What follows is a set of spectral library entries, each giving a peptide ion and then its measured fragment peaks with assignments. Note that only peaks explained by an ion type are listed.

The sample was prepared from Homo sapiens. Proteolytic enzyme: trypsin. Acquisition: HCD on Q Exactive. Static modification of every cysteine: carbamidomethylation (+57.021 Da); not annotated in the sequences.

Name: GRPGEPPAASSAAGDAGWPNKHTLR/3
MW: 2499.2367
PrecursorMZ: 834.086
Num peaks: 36
159.091 58 immonium W
175.118 13 y1
197.102 13 b2-NH3
214.128 12 b2
340.196 11 PNK internal
381.698 8 b8(2+)
389.248 9 y3
417.216 17 b9(2+)
433.252 38 y7(2+)
460.731 9 b10(2+)
469.251 7 a5
495.243 11 b11-H2O(2+)
497.245 31 b5
526.305 26 y4
530.760 14 b12-H2O(2+)
539.765 7 b12(2+)
575.282 12 b13(2+)
590.321 20 y10(2+)
654.404 8 y5
711.868 7 y13(2+)
725.335 9 b17(2+)
762.388 12 b8
768.443 7 y6
828.413 13 p-NH3(3+)
848.474 8 y7-NH3
865.496 100 y7
1051.567 10 y8
1078.529 10 b12
1108.601 21 y9
1149.551 7 b13
1179.639 17 y10
1321.609 17 b15
1351.679 22 y12
1422.711 14 y13
1449.669 24 b17
1635.742 15 b18
Match confidence: 99%